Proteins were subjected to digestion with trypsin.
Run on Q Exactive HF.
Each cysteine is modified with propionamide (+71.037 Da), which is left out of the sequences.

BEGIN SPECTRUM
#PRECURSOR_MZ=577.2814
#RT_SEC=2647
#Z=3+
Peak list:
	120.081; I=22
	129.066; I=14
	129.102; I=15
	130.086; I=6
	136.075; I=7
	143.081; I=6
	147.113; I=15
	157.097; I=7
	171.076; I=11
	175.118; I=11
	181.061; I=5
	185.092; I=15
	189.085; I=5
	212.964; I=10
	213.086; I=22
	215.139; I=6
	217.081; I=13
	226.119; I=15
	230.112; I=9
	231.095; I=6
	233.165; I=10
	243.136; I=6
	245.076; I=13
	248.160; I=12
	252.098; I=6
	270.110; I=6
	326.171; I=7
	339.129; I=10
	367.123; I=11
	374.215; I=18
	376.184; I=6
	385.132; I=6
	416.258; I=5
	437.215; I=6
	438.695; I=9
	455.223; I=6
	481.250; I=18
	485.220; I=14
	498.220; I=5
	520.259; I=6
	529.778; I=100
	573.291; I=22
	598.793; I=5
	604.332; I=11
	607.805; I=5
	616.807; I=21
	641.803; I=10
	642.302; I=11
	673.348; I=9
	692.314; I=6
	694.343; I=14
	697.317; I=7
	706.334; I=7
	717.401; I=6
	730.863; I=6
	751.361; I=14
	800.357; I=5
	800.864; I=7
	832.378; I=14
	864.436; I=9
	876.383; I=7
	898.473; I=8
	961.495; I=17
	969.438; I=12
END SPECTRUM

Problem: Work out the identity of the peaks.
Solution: 175.118 [y1] | 694.343 [y7] | 751.361 [y8] | 376.184 [y8^2+] | 864.436 [y9] | 961.495 [y10] | 481.250 [y10^2+] | 529.778 [y11^2+] | 573.291 [y12^2+] | 616.807 [y13^2+] | 673.348 [y14^2+] | 730.863 [y15^2+] | 270.110 [b3] | 385.132 [b4] | 498.220 [b5] | 607.805 [y13-H2O^2+] | 252.098 [b3-H2O] | 367.123 [b4-H2O] | 326.171 [int(PDL)]

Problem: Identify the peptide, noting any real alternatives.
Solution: N(deam)GPDLSSPPLGPHGGNGR
Certainty: very strong, 98%

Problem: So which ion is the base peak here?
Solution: The peak at m/z 529.778 belongs to y11^2+, i.e. the last 11 residues (PPLGPHGGNGR), charge 2+.

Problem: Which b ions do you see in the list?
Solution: b3, b4 and b5.

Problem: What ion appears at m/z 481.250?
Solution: m/z 481.250 is labelled y10^2+, which refers to the last 10 residues (PLGPHGGNGR), charge 2+.

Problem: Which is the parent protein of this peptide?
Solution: Cubilin (CUBN, F1MKV7), residues 2154 to 2171.